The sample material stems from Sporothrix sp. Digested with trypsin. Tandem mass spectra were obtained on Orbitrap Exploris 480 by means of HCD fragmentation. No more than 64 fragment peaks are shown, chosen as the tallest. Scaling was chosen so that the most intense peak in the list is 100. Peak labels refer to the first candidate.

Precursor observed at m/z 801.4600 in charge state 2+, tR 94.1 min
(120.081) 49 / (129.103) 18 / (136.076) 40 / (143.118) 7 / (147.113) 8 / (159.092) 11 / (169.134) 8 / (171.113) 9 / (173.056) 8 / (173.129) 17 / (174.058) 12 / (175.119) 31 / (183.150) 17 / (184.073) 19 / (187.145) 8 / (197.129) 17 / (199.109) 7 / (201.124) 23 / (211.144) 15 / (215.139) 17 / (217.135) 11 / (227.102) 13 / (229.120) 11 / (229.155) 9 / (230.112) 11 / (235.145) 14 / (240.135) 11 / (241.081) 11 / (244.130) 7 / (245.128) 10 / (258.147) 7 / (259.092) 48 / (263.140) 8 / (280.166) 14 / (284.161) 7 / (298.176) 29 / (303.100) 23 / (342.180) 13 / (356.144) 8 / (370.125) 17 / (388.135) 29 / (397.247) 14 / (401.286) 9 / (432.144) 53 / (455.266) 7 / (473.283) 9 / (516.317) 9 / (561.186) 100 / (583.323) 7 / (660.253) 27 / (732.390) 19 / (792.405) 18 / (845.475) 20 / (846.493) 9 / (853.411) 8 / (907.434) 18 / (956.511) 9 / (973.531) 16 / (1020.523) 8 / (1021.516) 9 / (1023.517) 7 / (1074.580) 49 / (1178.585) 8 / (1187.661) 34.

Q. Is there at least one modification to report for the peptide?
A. No, none to report.

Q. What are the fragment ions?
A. 175.119 = y(1) +R, 401.286 = y(3) +II, 516.317 = y(4) +D, 732.390 = y(6) +TD, 845.475 = y(7) +L, 973.531 = y(8) +Q, 1074.580 = y(9) +T, 1187.661 = y(10) +L, 215.139 = b(2) +LT, 956.511 = y(8)-NH3, 197.129 = b(2)-H2O, 298.176 = b(3)-H2O, 397.247 = b(4)-H2O, 187.145 = a(2)

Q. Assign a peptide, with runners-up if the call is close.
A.
* LTTVLTQLTDDIIR (confident)